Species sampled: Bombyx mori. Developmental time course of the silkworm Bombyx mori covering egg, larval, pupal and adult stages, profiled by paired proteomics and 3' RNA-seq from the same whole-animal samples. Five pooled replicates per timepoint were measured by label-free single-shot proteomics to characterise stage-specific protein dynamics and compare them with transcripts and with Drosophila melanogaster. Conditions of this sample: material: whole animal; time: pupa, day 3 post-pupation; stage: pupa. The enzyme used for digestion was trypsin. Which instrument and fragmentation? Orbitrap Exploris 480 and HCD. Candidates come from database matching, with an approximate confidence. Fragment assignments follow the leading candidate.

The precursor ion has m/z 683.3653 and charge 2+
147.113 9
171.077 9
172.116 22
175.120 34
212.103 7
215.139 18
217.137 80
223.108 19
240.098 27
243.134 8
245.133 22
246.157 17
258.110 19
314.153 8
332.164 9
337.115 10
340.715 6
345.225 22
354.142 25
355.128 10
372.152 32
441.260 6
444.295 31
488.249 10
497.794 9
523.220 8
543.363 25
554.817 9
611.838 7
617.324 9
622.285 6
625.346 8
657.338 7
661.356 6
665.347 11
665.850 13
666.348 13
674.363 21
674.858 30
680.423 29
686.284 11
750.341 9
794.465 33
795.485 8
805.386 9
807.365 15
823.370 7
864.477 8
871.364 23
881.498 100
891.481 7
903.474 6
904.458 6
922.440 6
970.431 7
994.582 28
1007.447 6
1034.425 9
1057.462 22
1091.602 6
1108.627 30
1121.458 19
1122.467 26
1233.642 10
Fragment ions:
y1: 175.120
b2-H2O: 240.098
y2: 246.157
b2: 258.110
y6^2: 340.715
y3: 345.225
b3-H2O: 354.142
b3-NH3: 355.128
b3: 372.152
y4: 444.295
y9^2: 497.794
y5: 543.363
y10^2: 554.817
y11^2: 611.838
parent-H2O^2: 674.363
parent-NH3^2: 674.858
y6: 680.423
y7: 794.465
b7: 823.370
y8-NH3: 864.477
y8: 881.498
b8: 922.440
y9: 994.582
y10-NH3: 1091.602
y10: 1108.627
Peptide candidates:
- (ac)-TNNLSNHVVVAR [leaning]
Precursor neutral mass: 1364.716 Da